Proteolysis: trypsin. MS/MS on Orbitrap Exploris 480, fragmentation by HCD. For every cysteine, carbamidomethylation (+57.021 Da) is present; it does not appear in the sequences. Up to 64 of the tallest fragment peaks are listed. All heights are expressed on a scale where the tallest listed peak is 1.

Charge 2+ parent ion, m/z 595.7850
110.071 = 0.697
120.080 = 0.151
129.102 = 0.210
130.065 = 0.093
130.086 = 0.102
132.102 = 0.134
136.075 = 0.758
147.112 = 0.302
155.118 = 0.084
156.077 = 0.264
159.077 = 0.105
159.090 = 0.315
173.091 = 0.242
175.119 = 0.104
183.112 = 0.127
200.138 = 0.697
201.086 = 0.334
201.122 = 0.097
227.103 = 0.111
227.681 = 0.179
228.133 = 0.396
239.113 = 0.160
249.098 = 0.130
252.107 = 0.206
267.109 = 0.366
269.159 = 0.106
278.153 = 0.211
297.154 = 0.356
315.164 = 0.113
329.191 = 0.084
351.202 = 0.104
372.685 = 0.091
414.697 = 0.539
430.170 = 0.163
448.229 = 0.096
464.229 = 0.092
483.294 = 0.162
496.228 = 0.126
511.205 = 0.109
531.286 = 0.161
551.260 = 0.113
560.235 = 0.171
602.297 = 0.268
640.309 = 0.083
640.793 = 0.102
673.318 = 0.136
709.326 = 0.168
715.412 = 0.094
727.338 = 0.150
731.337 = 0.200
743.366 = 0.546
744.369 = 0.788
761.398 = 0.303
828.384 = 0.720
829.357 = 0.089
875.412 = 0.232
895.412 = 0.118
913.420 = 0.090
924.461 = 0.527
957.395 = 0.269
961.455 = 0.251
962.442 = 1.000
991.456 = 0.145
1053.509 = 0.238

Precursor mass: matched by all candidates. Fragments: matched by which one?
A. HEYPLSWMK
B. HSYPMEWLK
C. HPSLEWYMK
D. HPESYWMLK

A fits best.

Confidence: 99%
Assignments:
  147.112 y1
  278.153 y2
  464.229 y3
  551.260 y4
  761.398 y6
  924.461 y7
  1053.509 y8
  267.109 b2
  430.170 b3
  640.309 b5
  727.338 b6
  913.420 b7
  129.102 y1-H2O
  130.086 y1-NH3
  744.369 y6-NH3
  372.685 y6-NH3^2+
  249.098 b2-H2O
  709.326 b6-H2O
  895.412 b7-H2O
  239.113 a2
  110.071 immonium H
  136.075 immonium Y
  159.090 immonium W